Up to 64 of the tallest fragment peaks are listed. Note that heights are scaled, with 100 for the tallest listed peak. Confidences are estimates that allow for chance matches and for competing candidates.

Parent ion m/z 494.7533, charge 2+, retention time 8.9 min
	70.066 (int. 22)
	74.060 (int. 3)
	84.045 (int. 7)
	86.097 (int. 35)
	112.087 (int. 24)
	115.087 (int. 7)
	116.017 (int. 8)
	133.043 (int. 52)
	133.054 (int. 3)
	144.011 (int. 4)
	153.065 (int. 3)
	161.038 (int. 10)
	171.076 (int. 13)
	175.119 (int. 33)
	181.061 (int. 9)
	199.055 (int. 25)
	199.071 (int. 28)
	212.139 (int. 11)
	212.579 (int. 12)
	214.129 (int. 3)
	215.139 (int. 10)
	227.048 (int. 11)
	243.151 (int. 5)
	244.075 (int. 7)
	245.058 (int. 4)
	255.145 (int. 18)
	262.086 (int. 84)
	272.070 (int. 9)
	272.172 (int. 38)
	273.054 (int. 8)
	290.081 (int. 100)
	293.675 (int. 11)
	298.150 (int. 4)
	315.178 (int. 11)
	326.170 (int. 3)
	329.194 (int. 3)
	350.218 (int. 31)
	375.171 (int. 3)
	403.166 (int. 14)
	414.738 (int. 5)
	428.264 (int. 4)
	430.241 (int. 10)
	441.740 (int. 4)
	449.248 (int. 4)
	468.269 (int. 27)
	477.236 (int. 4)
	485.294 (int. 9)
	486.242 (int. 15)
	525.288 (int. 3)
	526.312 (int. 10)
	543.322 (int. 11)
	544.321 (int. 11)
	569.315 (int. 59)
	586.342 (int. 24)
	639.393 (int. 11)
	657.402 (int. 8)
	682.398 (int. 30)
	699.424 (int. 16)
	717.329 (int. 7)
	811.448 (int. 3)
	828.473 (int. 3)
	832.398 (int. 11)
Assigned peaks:
| m/z | ion |
|---|---|
| 70.07 | imm(P) |
| 74.06 | imm(T) |
| 84.05 | imm(E-H2O) |
| 86.10 | imm(L/I) |
| 112.09 | imm(R-NH3) |
| 133.04 | a1 |
| 175.12 | y1 |
| 214.13 | internal-GR |
| 215.14 | internal-IT |
| 243.15 | y4++ |
| 255.15 | y2-NH3 |
| 262.09 | a2 |
| 272.07 | b2-H2O |
| 272.17 | y2 |
| 290.08 | b2 |
| 293.68 | y5++ |
| 315.18 | internal-TGR |
| 350.22 | y6++ |
| 375.17 | a3 |
| 403.17 | b3 |
| 414.74 | y7++ |
| 428.26 | internal-ITGR |
| 468.27 | y4-NH3 |
| 485.29 | y4 |
| 486.24 | parent-NH3++ |
| 569.32 | y5-NH3 |
| 586.34 | y5 |
| 682.40 | y6-NH3 |
| 699.42 | y6 |
| 717.33 | b6 |
| 811.45 | y7-NH3 |
| 828.47 | y7 |
Best match: C(cam)EITGRPR
Confidence in the match: very high, 99%
Modifications: carbamidomethylation on C1
Bonds covered: 6 of 7
Measured neutral mass: 987.492 Da
Stretches of unproven order: G5-R6

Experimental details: The sample is from Hyphomicrobium sp. MC8b. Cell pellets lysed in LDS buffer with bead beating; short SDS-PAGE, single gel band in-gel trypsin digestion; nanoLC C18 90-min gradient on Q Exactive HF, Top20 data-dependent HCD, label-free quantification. Experimental condition: strain: MC8b; material: cells; medium: mineral minimal medium; time: exponential phase; genome: PRJEB40967. Digestion was done with trypsin. Spectrometer: Q Exactive HF.